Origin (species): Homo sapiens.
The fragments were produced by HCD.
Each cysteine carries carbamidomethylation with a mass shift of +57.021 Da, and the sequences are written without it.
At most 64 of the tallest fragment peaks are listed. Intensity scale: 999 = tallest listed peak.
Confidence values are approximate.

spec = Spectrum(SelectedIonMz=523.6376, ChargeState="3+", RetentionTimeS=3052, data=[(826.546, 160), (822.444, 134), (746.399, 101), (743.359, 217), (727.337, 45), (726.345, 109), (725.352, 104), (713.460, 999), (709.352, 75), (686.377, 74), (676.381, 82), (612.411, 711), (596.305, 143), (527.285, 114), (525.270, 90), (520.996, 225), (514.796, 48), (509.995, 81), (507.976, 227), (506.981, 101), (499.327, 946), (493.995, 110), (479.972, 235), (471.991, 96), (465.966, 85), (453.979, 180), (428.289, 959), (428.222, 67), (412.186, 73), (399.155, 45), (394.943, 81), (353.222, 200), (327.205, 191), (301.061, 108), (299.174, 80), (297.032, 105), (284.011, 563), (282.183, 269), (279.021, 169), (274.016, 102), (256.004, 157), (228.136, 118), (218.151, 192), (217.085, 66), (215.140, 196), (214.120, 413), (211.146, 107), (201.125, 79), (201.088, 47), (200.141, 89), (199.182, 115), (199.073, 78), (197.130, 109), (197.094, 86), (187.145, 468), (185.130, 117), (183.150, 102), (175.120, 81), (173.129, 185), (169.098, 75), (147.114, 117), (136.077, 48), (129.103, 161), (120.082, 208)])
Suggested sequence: VNLAESEITIAPLAK - 0.99
Molecular formula: C70H121N17O23
Precursor mass error: +5.6 ppm
Intensity explained: 65%
Cleavages seen: 10 of 14
Measured neutral mass: 1567.891 Da
What each peak is: 147.114 y_1, 218.151 y_2, 428.289 y_4, 499.327 y_5, 612.411 y_6, 713.460 y_7, 826.546 y_8, 214.120 b_2, 327.205 b_3, 527.285 b_5, 743.359 b_7, 129.103 y_1-H2O, 200.141 y_2-H2O, 201.125 y_2-NH3, 197.094 b_2-NH3, 596.305 b_6-H2O, 725.352 b_7-H2O, 169.098 internal-AP, 183.150 internal-PL-CO, 185.130 internal-LA, 187.145 internal-IT-CO, 197.130 internal-IT-H2O, 199.073 internal-ES-H2O, 201.088 internal-AE, 211.146 internal-PL, 215.140 internal-IT, 217.085 internal-ES, 228.136 internal-NL, 282.183 internal-IAP, 299.174 internal-NLA, 353.222 internal-APLA